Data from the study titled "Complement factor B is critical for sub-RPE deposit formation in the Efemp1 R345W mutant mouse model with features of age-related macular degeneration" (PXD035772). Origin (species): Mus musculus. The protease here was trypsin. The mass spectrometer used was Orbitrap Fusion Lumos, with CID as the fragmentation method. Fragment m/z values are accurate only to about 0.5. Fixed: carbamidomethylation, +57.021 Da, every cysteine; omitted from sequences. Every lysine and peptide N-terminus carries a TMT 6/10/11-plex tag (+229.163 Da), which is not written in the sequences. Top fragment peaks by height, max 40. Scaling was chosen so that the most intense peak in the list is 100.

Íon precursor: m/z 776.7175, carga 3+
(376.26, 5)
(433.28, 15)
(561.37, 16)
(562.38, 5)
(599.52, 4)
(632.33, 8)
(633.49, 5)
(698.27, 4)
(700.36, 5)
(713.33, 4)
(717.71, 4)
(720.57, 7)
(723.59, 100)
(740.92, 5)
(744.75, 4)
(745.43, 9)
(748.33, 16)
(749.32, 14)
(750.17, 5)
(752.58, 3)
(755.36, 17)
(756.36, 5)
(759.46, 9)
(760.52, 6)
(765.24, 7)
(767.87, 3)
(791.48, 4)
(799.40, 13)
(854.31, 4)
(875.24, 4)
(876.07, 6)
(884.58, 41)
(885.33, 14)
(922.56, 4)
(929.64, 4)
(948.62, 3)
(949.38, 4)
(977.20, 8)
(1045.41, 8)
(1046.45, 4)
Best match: NM[Oxidation]QEPSLTCFDQAQGK
Confidence: very strong
Mods: oxidation on M2
Molecular formula: C92[13C]8H160N24[15N]2O33S2
Theoretical neutral mass: 2327.1292 Da
Intensity explained: 29%
Backbone bonds with an ion: 6 of 15
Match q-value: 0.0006
From protein: Regulator of G-protein signaling 8 (Rgs8, Q8BXT1)
Location: 134-149
Species: Mus musculus
Neutral mass: 2327.131 Da
Order not fixed by the main ion series: N1-E4, P5-L7, T8-Q12
Ions assigned:
mz,ion
376.26,y1
433.28,y2
561.37,y3
562.38,y3 13C
632.33,y4
748.33,b4
884.58,b13^2
1045.41,b7
1046.45,b7 13C